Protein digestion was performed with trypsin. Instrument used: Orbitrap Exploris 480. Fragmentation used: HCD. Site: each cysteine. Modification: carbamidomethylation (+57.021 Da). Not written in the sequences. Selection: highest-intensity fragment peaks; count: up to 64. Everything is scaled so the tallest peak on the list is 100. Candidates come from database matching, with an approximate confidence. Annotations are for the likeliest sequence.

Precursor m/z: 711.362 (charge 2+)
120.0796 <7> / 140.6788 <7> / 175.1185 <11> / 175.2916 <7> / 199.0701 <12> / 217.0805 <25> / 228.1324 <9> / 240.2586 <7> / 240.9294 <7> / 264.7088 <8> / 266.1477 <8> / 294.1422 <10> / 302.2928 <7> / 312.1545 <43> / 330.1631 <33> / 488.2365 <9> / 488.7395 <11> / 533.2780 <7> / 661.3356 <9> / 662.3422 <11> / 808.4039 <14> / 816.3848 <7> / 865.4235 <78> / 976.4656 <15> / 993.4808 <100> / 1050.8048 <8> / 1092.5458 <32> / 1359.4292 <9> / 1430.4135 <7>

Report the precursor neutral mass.
1420.709 Da, calculated as (m/z − 1.00728) × 2.

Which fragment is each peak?
mz,ion
175.12,y1 +R
533.28,y4 +WAT
661.34,y5 +Q
808.40,y6 +F
865.42,y7 +G
993.48,y8 +Q
1092.55,y9 +V
217.08,b2 +ES
330.16,b3 +L
488.24,y8-H2O++
199.07,b2-H2O
312.15,b3-H2O
228.13,int VQ
120.08,immonium F
488.74,y8-H2O++ 13C

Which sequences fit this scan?
ESLVQGFQWATR, almost certain

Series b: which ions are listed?
b2 and b3.

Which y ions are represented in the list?
y1, y4, y5, y6, y7, y8 and y9.

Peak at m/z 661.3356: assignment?
The ion y5 accounts for m/z 661.3356: the last 5 residues (QWATR), charge 1+.

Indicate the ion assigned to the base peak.
The ion y8 accounts for m/z 993.4808: the last 8 residues (QGFQWATR), charge 1+.